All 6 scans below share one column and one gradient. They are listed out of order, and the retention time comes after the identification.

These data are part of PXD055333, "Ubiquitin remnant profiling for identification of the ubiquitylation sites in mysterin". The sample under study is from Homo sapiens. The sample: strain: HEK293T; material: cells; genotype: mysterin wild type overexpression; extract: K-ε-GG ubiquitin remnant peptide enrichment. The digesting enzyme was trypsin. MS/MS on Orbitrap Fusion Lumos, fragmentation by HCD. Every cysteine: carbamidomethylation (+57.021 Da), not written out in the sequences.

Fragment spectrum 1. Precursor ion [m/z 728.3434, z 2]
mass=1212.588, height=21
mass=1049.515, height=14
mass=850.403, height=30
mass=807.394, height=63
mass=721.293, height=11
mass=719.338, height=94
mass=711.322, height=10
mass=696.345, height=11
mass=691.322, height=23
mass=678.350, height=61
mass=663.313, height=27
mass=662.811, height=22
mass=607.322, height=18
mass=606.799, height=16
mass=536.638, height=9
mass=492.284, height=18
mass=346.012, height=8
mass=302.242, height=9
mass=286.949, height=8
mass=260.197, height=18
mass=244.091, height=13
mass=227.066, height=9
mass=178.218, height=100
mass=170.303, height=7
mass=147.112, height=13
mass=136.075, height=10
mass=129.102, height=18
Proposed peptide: QDYK(gg)EGEMTLK
Probability: 99%
Peak identities: y1 at 147.112, y2 at 260.197, y4 at 492.284, y6 at 678.350, y7 at 807.394, y8 at 1049.515, y9 at 1212.588, y9^2+ at 606.799, b2 at 244.091, y1-18 at 129.102, b2-17 at 227.066, prec-18^2+ at 719.338, Y immonium at 136.075
RT (min): 46.2

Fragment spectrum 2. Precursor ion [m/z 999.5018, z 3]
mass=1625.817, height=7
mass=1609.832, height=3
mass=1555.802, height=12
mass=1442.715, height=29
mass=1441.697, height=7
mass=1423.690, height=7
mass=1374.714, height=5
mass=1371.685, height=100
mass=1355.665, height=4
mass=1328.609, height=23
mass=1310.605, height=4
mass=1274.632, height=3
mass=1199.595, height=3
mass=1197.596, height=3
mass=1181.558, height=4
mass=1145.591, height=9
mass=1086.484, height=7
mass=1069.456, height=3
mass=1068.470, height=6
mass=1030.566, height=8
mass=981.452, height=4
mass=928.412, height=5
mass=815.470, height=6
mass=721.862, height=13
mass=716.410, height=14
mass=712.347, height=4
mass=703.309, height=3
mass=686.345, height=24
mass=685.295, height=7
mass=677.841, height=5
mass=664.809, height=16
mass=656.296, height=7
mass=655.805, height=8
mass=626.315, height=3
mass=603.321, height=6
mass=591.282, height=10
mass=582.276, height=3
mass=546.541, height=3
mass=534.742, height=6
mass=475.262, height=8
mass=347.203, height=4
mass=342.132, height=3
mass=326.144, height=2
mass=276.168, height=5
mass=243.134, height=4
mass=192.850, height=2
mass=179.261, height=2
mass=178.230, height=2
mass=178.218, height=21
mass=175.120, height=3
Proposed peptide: GGAGTGGTGSPQASLEILAPEDSQVLQQATR
Probability: 99%
Peak identities: y1 at 175.120, y2 at 276.168, y3 at 347.203, y4 at 475.262, y5 at 603.321, y6 at 716.410, y7 at 815.470, y9 at 1030.566, y10 at 1145.591, y11 at 1274.632, y12 at 1371.685, y12^2+ at 686.345, y13 at 1442.715, y13^2+ at 721.862, y14 at 1555.802, b10 at 703.309, b12 at 928.412, b14 at 1086.484, b16 at 1328.609, b17 at 1441.697, b19 at 1625.817, y12-17^2+ at 677.841, b5-18 at 326.144, b10-18 at 685.295, b13-18 at 981.452, b14-18 at 1068.470, b14-17 at 1069.456, b15-18 at 1181.558, b16-18 at 1310.605, b17-18 at 1423.690, int(LE) at 243.134, int(PED) at 342.132, int(PQASLE) at 626.315
RT (min): 85.7

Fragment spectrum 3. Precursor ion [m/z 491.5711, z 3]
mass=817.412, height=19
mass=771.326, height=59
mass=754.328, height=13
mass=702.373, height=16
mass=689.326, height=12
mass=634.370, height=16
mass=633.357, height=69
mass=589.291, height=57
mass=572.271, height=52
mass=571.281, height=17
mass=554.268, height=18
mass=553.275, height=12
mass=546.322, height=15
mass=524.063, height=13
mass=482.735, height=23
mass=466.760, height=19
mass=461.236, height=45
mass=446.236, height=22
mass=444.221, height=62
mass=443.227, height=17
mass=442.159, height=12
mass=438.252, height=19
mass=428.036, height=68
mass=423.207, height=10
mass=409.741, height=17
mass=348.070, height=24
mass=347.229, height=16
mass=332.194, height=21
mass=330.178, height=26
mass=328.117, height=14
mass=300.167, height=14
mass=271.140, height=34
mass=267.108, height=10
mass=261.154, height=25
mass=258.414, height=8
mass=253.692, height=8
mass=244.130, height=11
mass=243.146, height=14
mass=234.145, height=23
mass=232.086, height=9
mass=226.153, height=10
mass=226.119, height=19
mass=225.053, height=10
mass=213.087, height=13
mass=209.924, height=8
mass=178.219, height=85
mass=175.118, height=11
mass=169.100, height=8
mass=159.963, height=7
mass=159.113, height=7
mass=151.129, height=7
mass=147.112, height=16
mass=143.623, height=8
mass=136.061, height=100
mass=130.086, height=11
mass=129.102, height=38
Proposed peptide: SK(gg)NPDDLQEANK
Probability: 99%
Peak identities: y1 at 147.112, y2 at 261.154, y3 at 332.194, y4 at 461.236, y5 at 589.291, y6 at 702.373, y7 at 817.412, y10^2+ at 572.271, b2 at 330.178, b3 at 444.221, b4^2+ at 271.140, b6 at 771.326, y1-18 at 129.102, y1-17 at 130.086, y2-18 at 243.146, y2-17 at 244.130, y4-18 at 443.227, y5-18 at 571.281, int(NPDD) at 442.159
RT (min): 36.8

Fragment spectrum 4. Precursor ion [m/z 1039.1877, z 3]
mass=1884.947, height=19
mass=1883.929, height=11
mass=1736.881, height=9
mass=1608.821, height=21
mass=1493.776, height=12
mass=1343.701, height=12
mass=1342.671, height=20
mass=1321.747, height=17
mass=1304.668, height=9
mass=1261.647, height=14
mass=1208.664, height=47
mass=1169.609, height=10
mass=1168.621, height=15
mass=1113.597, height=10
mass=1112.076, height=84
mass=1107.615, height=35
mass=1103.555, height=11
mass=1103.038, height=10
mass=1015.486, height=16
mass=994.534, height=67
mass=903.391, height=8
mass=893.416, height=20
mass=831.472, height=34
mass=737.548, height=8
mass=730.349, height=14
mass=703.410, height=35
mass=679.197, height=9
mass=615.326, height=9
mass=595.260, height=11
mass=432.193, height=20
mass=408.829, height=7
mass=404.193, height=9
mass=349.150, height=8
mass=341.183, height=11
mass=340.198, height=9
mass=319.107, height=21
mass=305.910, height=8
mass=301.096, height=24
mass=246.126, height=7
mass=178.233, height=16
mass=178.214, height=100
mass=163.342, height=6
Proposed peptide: ASCLYGQLPK(gg)FQDGDLTLYQSNTILR
Probability: 99%
Peak identities: y6 at 703.410, y7 at 831.472, y8 at 994.534, y9 at 1107.615, y10 at 1208.664, y11 at 1321.747, y13 at 1493.776, y14 at 1608.821, y15 at 1736.881, y16 at 1883.929, y18^2+ at 1112.076, y19^2+ at 1168.621, y22^2+ at 1342.671, b3 at 319.107, b4 at 432.193, b5 at 595.260, b8 at 893.416, y18-17^2+ at 1103.555, b3-18 at 301.096, int(PK(gg)) at 340.198, int(YGQ) at 349.150, int(PK(gg)FQ) at 615.326, int(PK(gg)FQD) at 730.349, y16 M+1 at 1884.947
RT (min): 87.7

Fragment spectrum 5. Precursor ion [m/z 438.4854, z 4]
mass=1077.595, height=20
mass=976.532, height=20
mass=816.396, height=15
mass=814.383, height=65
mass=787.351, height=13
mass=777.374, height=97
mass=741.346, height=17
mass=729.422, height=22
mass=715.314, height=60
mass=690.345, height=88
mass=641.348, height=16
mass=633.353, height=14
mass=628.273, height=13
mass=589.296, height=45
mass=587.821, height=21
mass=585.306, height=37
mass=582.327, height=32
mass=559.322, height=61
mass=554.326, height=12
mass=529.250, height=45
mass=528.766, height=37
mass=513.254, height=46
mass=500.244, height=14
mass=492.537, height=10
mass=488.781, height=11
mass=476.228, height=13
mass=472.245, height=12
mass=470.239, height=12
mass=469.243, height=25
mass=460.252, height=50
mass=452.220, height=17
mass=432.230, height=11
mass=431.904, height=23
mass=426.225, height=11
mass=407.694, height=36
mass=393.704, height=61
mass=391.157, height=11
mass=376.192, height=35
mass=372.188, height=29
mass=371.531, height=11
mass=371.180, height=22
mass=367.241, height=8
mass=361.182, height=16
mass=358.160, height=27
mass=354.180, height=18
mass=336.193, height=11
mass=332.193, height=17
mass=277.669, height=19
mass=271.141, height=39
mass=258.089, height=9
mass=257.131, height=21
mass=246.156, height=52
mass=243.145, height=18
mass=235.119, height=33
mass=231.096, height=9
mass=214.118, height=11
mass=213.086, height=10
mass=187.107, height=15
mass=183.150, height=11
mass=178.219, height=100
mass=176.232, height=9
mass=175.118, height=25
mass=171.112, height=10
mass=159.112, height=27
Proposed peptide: KNEPIIK(gg)VSDHSNR
Probability: 99%
Peak identities: y1 at 175.118, y3 at 376.192, y4 at 513.254, y4^2+ at 257.131, y6 at 715.314, y6^2+ at 358.160, y7 at 814.383, y7^2+ at 407.694, y8^2+ at 528.766, y9^2+ at 585.306, b2 at 243.145, b3 at 372.188, b4 at 469.243, b5 at 582.327, b3-18 at 354.180, b4-17 at 452.220
RT (min): 36.8

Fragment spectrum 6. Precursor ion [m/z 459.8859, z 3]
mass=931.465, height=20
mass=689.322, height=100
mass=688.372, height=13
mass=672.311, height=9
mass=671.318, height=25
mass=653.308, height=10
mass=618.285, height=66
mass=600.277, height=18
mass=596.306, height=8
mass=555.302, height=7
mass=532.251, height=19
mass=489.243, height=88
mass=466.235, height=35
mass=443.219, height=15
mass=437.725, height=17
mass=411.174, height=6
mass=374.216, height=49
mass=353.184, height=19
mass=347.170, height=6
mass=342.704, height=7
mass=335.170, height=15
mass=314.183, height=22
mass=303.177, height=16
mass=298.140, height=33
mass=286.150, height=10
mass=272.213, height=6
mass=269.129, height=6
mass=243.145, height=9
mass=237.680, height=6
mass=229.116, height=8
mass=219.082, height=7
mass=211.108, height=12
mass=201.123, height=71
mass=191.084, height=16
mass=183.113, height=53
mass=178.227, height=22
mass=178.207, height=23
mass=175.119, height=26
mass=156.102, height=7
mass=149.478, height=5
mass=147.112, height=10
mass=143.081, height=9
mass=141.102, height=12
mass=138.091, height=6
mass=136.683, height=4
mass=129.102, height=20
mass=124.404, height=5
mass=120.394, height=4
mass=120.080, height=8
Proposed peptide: EVSMK(gg)AEDAQR
Probability: 99%
Peak identities: y1 at 175.119, y2 at 303.177, y3 at 374.216, y4 at 489.243, y5 at 618.285, y7 at 931.465, y7^2+ at 466.235, b2 at 229.116, b5 at 689.322, y2-17 at 286.150, y5-18 at 600.277, b2-18 at 211.108, b3-18 at 298.140, b5-18 at 671.318, b5-17 at 672.311, a2 at 201.123, int(SM-28) at 191.084, int(SM) at 219.082, int(K(gg)A) at 314.183, int(SMK(gg)A) at 532.251
RT (min): 37.6